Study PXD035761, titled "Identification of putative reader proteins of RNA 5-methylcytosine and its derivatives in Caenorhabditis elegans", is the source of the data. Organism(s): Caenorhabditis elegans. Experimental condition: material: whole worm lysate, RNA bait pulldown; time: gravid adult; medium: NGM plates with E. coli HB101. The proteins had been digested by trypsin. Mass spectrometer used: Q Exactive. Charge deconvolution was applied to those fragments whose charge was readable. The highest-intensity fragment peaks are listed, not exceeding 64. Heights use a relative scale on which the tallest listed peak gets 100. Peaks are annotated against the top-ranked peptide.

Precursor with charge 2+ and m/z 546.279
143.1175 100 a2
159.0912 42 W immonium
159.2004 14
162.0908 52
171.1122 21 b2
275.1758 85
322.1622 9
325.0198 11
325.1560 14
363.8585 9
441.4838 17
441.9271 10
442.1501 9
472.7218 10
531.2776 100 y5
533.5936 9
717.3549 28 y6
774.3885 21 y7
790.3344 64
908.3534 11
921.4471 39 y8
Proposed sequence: AVFGWPDATK
ID confidence: 90%
Other possibilities: -
Modifications: none
Formula: C52H74N12O14
Share of listed intensity explained: 52%
Backbone bonds with an ion: 4 of 9
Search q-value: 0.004
Measured neutral mass: 1090.543 Da
Termini: one end was not made by the enzyme